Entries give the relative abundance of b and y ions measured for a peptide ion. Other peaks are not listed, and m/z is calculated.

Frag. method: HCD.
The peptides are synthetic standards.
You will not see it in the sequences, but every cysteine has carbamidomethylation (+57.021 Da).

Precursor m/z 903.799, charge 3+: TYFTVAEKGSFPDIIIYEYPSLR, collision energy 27
927.457 1000 y7
1040.541 583 y8
635.351 444 y5
764.394 444 y6
472.288 389 y4
722.343 250 b13(2+)
778.885 222 b14(2+)
265.118 194 b2
1153.625 194 y9
1231.599 167 b11
835.427 139 b15(2+)
412.187 111 b3
612.303 83 b5
1149.604 83 y20(2+)
1443.679 83 b13
812.383 56 b7
1049.546 56 y18(2+)
1211.596 56 b21(2+)
1669.847 56 b15

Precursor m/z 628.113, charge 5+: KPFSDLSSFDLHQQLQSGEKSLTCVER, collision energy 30
575.282 1000 b5
633.311 890 y11(2+)
688.366 760 b6
864.424 640 y7
788.053 580 y20(3+)
815.897 390 b14(2+)
664.308 320 y5
697.341 320 y12(2+)
759.043 310 y19(3+)
710.020 300 y18(3+)
817.064 290 y21(3+)
633.983 240 y16(3+)
563.261 230 y4
775.398 230 b7
777.392 230 y6
881.941 210 y15(2+)
589.795 180 y10(2+)
496.763 170 y8(2+)
862.430 170 b8
950.471 170 y16(2+)
175.119 150 y1
671.678 150 y17(3+)
751.867 140 b13(2+)
403.230 130 y3
872.439 130 b15(2+)
992.519 120 y8
817.912 100 y14(2+)
758.378 90 b20(3+)
753.883 80 y13(2+)
226.155 70 b2
304.162 70 y2
373.223 60 b3
388.203 60 b7(2+)
561.285 60 y9(2+)
687.838 60 b12(2+)
1265.615 60 y11
1064.526 50 y18(2+)
1178.583 50 y10
1237.610 50 b11
787.389 40 b21(3+)
460.255 20 b4
544.267 20 b14(3+)
936.468 20 b16(2+)
1121.562 20 y9

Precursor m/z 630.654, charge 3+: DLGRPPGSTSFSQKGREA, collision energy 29
775.406 1000 y7
432.220 946 y4
831.421 770 y16(2+)
560.315 757 y5
724.860 648 y14(2+)
442.241 554 b4
388.206 473 y7(2+)
688.374 419 y6
461.741 405 y8(2+)
968.480 405 b10
229.118 324 b2
505.257 311 y9(2+)
780.400 297 b8
558.278 257 b11(2+)
922.474 257 y8
881.448 216 b9
1009.506 176 y9
484.743 149 b10(2+)
555.781 149 y10(2+)
758.381 149 b15(2+)
601.794 135 b12(2+)
693.368 135 b7
441.227 122 b9(2+)
1115.548 108 b11
676.334 95 y13(2+)
280.661 81 y5(2+)
344.690 81 y6(2+)
1202.580 81 b12
286.140 54 b3
375.199 54 y3
539.294 54 b5

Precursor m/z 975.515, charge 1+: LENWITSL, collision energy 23
656.340 1000 b5
543.256 730 b4
757.388 430 b6
844.420 290 b7
357.177 190 b3
733.388 120 y6
619.345 90 y5
433.266 80 y4

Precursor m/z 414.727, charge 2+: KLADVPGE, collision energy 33
302.135 1000 y3
527.319 770 b5
148.060 420 y1
428.250 310 b4
205.082 220 y2
313.223 190 b3
681.393 70 b7
242.186 60 b2
401.203 30 y4
624.372 10 b6

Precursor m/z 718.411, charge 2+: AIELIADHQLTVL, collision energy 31
314.171 1000 b3
185.128 910 b2
427.255 690 b4
231.170 610 y2
991.521 460 b9
1205.652 440 b11
1104.605 390 b10
132.102 250 y1
540.339 210 b5
896.484 160 y8
1009.568 160 y9
603.330 140 b11(2+)
863.462 140 b8
611.376 100 b6
1251.694 100 y11
710.420 80 y6
332.218 70 y3
1122.652 70 y10
496.264 60 b9(2+)
825.446 50 y7
1304.721 50 b12
552.806 30 b10(2+)
726.403 30 b7

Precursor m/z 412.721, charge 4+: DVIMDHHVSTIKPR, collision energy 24
478.594 1000 y12(3+)
440.900 310 y11(3+)
660.846 240 y11(2+)
595.325 230 y10(2+)
215.103 140 b2
537.812 100 y9(2+)
469.283 90 y8(2+)
701.430 90 y6
358.877 80 y9(3+)
397.219 60 y10(3+)
400.267 50 y3
272.172 40 y2
614.398 40 y5
400.753 30 y7(2+)
800.499 30 y7
351.219 20 y6(2+)
511.617 20 y13(3+)
937.558 20 y8
513.351 10 y4

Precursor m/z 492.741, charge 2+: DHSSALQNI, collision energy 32
498.194 1000 b5
611.278 770 b6
253.093 340 b2
739.337 320 b7
246.145 260 y2
132.102 200 y1
340.125 150 b3
427.157 120 b4
853.380 120 b8
306.143 70 b6(2+)
370.172 20 b7(2+)
374.203 10 y3

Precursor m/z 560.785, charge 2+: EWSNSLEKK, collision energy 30
805.441 1000 y7
275.208 350 y2
604.366 240 y5
147.113 200 y1
718.409 200 y6
403.224 180 y7(2+)
496.264 170 y8(2+)
404.250 110 y3
316.129 90 b2
517.334 90 y4
974.458 60 b8
991.521 30 y8
359.708 10 y6(2+)